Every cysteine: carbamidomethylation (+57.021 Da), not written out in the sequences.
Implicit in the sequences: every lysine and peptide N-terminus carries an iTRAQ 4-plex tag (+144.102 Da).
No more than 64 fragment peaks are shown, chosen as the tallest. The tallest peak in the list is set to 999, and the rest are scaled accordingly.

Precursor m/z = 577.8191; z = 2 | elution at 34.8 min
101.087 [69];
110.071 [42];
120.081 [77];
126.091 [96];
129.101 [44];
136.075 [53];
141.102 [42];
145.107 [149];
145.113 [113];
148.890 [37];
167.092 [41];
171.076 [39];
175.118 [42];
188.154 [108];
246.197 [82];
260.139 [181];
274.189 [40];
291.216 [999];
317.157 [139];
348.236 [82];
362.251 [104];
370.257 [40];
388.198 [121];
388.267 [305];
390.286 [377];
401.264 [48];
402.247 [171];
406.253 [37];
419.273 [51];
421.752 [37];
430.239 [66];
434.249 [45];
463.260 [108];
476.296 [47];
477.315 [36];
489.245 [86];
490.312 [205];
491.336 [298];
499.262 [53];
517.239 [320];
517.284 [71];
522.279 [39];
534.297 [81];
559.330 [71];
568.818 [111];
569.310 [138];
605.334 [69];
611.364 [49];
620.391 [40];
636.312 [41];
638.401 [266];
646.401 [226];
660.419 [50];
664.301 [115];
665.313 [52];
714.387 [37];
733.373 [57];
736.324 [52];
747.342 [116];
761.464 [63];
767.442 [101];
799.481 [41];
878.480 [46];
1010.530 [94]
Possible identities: {"DQEFTVK": "99%"}
Formula: C46[13C]6H83N11[15N]2O16 | Calculated monoisotopic mass: 1153.6223 Da | Explained intensity: 49% | Protein: Filamin-A (FLNA, P21333) | Residues: 988-994 | Protein's organism: Homo sapiens | Observed mass: 1153.624 Da | Order not shown by the fragments: none
Peak annotations: 291.216: y1, 390.286: y2, 517.239: b3, 491.336: y3, 638.401: y4, 260.139: b1, 569.310: prec-NH3^2, 388.198: b2, 747.342: b5-H2O, 664.301: b4, 568.818: prec-H2O^2, 767.442: y5, 489.245: a3, 120.081: immonium F, 878.480: y6-NH3, 636.312: a4, 274.189: y1-NH3, 620.391: y4-H2O

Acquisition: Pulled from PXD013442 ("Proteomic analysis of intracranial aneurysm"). This sample is of Homo sapiens origin. Sample conditions: material: brain vessel tissue; groups in itraq mix: control and three intracranial aneurysm subgroups (pooled). Enzymatic digestion was performed using trypsin. Note that the data were acquired on LTQ Orbitrap with HCD fragmentation.